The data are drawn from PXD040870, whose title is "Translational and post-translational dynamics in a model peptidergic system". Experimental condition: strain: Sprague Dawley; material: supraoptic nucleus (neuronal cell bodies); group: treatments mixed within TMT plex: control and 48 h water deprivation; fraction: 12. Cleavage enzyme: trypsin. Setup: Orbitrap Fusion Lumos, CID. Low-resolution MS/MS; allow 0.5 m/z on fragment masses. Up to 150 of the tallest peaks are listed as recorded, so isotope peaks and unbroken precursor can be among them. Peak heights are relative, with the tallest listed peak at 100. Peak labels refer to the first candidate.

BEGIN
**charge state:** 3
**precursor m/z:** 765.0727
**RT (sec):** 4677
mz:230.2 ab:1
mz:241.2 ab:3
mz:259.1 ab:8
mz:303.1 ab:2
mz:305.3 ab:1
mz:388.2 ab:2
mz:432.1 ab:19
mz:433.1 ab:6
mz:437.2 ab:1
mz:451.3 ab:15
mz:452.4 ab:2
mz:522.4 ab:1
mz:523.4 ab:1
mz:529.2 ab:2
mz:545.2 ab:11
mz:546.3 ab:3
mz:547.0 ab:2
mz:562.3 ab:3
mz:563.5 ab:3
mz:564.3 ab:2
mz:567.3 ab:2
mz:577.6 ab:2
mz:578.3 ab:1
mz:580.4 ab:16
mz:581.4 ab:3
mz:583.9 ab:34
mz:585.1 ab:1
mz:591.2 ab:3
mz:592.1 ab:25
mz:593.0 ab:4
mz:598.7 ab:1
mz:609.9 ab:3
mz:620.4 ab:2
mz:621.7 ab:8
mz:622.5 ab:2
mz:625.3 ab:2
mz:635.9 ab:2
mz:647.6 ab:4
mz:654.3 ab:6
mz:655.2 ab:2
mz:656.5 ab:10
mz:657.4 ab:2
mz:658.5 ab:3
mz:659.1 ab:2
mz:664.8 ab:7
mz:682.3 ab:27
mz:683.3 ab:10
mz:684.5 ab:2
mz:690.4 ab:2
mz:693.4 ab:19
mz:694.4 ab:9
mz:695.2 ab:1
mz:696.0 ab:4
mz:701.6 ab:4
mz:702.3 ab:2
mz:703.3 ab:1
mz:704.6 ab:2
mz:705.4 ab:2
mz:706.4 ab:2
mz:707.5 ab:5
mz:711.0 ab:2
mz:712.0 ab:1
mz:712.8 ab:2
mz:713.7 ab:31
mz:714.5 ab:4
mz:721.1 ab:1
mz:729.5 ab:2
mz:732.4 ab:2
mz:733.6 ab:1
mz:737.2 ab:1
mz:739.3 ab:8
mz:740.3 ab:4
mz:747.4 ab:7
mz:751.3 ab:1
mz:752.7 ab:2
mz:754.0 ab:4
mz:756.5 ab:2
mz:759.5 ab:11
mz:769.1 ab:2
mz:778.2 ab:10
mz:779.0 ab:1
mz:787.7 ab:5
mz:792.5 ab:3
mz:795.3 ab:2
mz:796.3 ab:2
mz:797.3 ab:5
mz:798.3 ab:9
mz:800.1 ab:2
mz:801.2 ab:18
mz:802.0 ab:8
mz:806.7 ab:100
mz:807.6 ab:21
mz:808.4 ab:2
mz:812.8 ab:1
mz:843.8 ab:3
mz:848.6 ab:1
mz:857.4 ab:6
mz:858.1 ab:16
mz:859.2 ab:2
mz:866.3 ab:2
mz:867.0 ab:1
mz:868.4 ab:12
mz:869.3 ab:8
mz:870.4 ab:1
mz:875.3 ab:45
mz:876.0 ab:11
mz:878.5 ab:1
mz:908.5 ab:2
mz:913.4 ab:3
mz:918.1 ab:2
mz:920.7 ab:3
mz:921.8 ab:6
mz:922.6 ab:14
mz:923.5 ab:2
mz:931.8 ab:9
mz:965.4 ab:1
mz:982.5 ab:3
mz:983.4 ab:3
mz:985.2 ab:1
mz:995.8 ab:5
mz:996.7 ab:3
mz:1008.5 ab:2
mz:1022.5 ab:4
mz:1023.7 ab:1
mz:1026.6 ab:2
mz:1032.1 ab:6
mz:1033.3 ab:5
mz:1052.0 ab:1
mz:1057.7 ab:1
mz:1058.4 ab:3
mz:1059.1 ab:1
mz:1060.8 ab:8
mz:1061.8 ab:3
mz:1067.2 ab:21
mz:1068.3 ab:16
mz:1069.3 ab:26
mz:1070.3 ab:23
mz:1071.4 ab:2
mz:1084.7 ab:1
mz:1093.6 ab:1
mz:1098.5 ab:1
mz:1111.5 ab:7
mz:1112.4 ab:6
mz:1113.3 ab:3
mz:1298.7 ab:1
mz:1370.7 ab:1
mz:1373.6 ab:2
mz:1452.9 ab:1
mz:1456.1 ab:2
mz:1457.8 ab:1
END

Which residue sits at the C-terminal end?
Lysine [K].

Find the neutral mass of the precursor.
2292.196 Da, i.e. (m/z − 1.00728) × 3.

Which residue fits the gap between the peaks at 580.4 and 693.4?
The spacing comes out at 113.0. That corresponds to leucine or isoleucine (L/I), residue mass 113.1.

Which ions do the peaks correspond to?
y(1) +K[TMTpro] 451.3, y(2) +E 580.4, y(3) +L 693.4, y(5)++ +GK[TMTpro] 592.1, y(6)++ +E 656.5, y(7)++ +N 713.7, y(8)++ +E 778.2, y(9)++ +G 806.7, y(10)++ +H 875.3, y(10)+++ 583.9, y(11)++ +L 931.8, b(2) +[Acetyl]-ME 303.1, b(3) +E 432.1, b(4) +L 545.2, b(5) +H 682.3, b(6) +G 739.3, b(7) +E 868.4, b(8) +N 982.5, b(9) +E 1111.5, b(11)++ +GK[TMTpro] 801.2, a(5) 654.3, b(3) 13C 433.1, y(1) 13C 452.4, b(4) 13C 546.3, y(2) 13C 581.4, b(5) 13C 683.3, y(3) 13C 694.4, b(6) 13C 740.3, b(7) 13C 869.3, b(9) 13C 1112.4

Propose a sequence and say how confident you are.
1. [Acetyl]-MEELHGENEGK[TMTpro]LEK[TMTpro] - 0.99